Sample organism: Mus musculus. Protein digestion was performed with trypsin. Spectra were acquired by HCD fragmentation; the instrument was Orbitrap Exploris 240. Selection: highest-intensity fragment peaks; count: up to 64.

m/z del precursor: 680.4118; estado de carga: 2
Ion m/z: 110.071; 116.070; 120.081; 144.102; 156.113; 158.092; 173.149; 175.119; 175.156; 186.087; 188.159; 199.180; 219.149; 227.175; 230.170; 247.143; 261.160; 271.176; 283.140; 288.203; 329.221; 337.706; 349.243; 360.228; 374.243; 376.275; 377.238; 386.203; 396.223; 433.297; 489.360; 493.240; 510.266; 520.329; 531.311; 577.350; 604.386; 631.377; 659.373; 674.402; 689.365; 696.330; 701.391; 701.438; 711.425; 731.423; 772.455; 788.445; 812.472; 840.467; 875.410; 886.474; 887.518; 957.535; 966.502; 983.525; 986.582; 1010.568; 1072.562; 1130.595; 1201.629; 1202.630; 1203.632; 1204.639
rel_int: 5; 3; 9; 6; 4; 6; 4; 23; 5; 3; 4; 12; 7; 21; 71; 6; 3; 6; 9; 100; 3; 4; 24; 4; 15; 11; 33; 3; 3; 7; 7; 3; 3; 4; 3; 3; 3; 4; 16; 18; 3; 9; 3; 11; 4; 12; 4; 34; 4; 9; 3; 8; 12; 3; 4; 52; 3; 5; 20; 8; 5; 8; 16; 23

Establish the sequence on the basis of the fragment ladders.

For precursor m/z 680.4118 and charge 2+: neutral mass 1358.809 Da.

The y series is read from the C-terminus and starts from water plus a proton (19.018):
y1 376.275: +357.257 = K(+229.16)
y2 433.297: +57.022 = G
y3 520.329: +87.032 = S
y4 577.350: +57.021 = G
y5 674.402: +97.052 = P
y6 731.423: +57.021 = G
y7 788.445: +57.022 = G
y8 887.518: +99.073 = V
y9 986.582: +99.064 = V
What remains between the final y ion and the whole peptide (MH+)? 373.23 = a gap (residues unknown)

b series from the N-terminal end, starting value H+ (1.007):
b2 227.175: +226.168 = possibly L/I + L/I
b3 374.243: +147.068 = F

These steps get as far as [gap 226.168]FVVGGPGSGK[+229.1629], leaving the gaps open.

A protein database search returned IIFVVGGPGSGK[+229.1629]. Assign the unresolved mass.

226.168 = II (calculated 226.168)
Calculated mass 1358.812 Da; observed 1358.809 Da.

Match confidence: 0.99
Peak assignments: 120.08 Imm-F, 199.18 a2, 227.18 b2, 230.17 tag ion, 360.23 internal-IFV, 374.24 b3, 376.28 y1, 433.30 y2, 520.33 y3, 577.35 y4, 674.40 y5, 731.42 y6, 788.45 y7, 887.52 y8, 986.58 y9